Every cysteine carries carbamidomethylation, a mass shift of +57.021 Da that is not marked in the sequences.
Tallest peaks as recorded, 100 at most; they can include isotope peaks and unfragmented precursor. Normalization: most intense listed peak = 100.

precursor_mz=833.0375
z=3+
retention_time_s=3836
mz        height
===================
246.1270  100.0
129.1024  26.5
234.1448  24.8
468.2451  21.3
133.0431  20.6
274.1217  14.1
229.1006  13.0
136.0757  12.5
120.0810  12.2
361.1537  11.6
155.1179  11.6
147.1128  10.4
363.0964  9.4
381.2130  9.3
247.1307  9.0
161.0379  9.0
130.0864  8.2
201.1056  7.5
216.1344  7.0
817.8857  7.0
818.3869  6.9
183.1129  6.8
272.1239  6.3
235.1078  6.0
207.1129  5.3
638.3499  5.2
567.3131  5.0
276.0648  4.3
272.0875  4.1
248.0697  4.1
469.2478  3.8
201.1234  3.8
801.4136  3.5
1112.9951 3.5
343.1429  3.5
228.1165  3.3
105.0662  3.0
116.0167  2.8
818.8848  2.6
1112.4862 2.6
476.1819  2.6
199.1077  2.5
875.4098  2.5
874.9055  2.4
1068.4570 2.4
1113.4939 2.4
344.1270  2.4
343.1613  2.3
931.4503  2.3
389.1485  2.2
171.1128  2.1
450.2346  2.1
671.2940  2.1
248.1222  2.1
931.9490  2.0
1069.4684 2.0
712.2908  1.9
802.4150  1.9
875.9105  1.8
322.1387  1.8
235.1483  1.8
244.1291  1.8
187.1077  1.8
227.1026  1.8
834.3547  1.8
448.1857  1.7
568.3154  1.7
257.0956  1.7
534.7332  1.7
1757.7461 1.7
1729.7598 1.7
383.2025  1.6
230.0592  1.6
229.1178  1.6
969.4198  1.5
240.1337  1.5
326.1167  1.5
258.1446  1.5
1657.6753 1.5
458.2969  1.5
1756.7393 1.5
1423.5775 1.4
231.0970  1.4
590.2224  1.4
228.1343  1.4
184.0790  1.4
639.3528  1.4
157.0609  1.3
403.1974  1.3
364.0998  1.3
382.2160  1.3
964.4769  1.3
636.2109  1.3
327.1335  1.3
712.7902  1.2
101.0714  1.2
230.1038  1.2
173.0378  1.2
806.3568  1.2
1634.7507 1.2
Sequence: CLSCDLNPERCQYYAVSFSK, probability 0.99
Modified residues: only the fixed ones
Precursor mass error: +1.4 ppm
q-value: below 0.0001
Source protein: Dipeptidyl peptidase 4 (Dpp4, P28843)
Position in protein: 438-457
Taxon: Mus musculus
Neutral mass: 2496.091 Da
Residues the ladder does not order: C1-L2, C4-D5, P8-Q12
Explained peaks:
  101.07 imm Q
  120.08 imm F
  129.10 y1-H2O
  130.09 y1-NH3
  133.04 a1
  136.08 imm Y
  147.11 y1
  171.11 AV internal
  183.11 LS-H2O internal
  187.11 VS internal
  199.11 PE-CO internal
  201.12 LS internal
  207.11 YA-CO internal
  216.13 y2-H2O
  227.10 PE internal
  228.13 LN internal
  229.12 DL internal
  230.06 SC-H2O internal
  234.14 y2
  235.11 YA internal
  235.15 y2 isotope
  240.13 AVS-H2O internal
  246.13 a2
  247.13 a2 isotope
  248.07 SC internal
  258.14 AVS internal
  274.12 b2
  276.06 CD internal
  322.14 SFS internal
  327.13 YY internal
  343.14 b3-H2O
  343.16 DLN internal
  361.15 b3
  363.10 SCD internal
  364.10 SCD internal isotope
  381.21 y3
  382.22 y3 isotope
  383.20 PER internal
  389.15 CDL internal
  450.23 y4-H2O
  468.25 y4
  469.25 y4 isotope
  476.18 LSCD internal
  567.31 y5
  568.32 y5 isotope
  636.21 b5
  638.35 y6
  639.35 y6 isotope
  671.29 PERCQ internal
  801.41 y7
  802.42 y7 isotope
  817.89 y13++
  818.39 y13++ isotope
  818.88 y13++ 2nd isotope
  834.35 PERCQY internal
  874.91 y14++
  875.41 y14++ isotope
  875.91 y14++ 2nd isotope
  931.45 y15++
  931.95 y15++ isotope
  964.48 y8
  1112.49 y18++
  1113.00 y18++ isotope
  1113.49 y18++ 2nd isotope
  1634.75 y13

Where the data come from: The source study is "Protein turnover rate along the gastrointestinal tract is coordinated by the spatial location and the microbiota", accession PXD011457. Organism of origin: Mus musculus. Sample details: fraction: SAX fraction pH 3. Digestion was done with trypsin. For these spectra the fragmentation method was HCD.